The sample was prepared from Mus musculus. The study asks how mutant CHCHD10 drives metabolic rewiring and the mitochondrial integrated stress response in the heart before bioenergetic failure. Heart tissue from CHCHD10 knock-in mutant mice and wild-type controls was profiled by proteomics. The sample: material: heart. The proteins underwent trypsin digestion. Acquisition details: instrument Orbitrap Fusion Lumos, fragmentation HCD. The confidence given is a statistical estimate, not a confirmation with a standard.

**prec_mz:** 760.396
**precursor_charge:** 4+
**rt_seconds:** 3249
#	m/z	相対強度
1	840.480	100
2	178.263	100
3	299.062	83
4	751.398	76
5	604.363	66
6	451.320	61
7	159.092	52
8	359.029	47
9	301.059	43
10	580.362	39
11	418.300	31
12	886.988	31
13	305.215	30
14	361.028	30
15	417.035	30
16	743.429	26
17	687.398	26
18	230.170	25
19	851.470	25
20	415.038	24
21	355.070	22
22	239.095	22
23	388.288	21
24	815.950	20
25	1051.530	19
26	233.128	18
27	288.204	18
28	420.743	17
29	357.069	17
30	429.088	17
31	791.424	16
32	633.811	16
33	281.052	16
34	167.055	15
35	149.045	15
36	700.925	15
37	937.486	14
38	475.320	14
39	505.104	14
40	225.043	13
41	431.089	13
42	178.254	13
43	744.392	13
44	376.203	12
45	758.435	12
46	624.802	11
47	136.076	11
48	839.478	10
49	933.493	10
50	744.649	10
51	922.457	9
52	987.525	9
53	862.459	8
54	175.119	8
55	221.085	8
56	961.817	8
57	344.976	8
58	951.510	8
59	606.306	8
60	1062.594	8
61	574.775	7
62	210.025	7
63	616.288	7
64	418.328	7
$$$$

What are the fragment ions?
451.32 = y1; 580.36 = y2; 743.43 = y3; 840.48 = y4; 420.74 = y4 2+; 700.93 = y6 2+; 758.44 = y7 2+; 815.95 = y8 2+; 851.47 = y9 2+; 886.99 = y10 2+; 418.30 = b1; 475.32 = b2; 604.36 = b3; 751.40 = b4; 937.49 = b5; 1051.53 = b6; 951.51 = y5-NH3; 687.40 = b4-CH4SO; 987.53 = b6-CH4SO; 791.42 = internal-DDK(+304.21)Q; 136.08 = Imm-Y; 159.09 = Imm-W; 305.22 = cleaved tag

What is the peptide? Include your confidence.
1) (+304.21)-LGEM(+15.99)WNNTAADDK(+304.21)QPYEK(+304.21) (confidence 99%)

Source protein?
High mobility group protein B1 (Hmgb1, P63158), residues 129 to 146.